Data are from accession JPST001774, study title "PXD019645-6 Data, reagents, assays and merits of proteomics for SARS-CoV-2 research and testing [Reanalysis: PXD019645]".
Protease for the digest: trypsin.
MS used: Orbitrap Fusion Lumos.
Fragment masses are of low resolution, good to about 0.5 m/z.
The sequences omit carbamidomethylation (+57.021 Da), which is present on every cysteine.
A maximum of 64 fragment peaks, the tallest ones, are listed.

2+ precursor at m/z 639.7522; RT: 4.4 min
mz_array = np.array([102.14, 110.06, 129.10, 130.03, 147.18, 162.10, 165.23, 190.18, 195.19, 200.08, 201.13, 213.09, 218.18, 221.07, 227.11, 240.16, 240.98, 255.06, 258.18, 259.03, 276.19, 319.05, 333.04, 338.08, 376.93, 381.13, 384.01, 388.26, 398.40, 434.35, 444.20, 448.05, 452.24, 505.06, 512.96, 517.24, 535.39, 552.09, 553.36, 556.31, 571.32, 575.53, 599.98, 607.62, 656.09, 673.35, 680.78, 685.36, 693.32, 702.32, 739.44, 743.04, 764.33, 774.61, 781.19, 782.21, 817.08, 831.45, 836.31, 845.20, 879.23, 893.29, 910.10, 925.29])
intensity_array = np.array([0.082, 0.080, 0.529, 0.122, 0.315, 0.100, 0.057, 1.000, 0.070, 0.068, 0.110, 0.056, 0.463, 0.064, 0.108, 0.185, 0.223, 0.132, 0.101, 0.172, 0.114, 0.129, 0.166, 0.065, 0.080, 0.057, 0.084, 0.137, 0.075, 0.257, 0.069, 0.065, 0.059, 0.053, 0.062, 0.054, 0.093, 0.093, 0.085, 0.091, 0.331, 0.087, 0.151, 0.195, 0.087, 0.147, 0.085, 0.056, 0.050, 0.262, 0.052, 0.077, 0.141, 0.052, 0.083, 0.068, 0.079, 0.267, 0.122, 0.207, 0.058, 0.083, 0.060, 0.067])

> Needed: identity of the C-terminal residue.
Lysine, written K.

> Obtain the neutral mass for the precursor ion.
Result 1277.490 Da; calc: (m/z − 1.00728) × 2.

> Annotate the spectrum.
110.06 (Imm-H) | 129.10 (y1-18) | 147.18 (y1) | 162.10 (a1) | 190.18 (b1) | 200.08 (y2-18) | 201.13 (y2-17) | 218.18 (y2) | 319.05 (b2) | 333.04 (y3) | 434.35 (y4) | 448.05 (b3) | 553.36 (y5-18) | 571.32 (y5) | 685.36 (y6-17) | 702.32 (y6) | 831.45 (y7) | 845.20 (b6)

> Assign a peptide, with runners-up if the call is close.
  [Acetyl]-M[Oxidation]EEEMHTDAK (prob. 0.99)

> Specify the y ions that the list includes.
y1, y2, y3, y4, y5, y6 and y7.

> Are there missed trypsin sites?
No, none.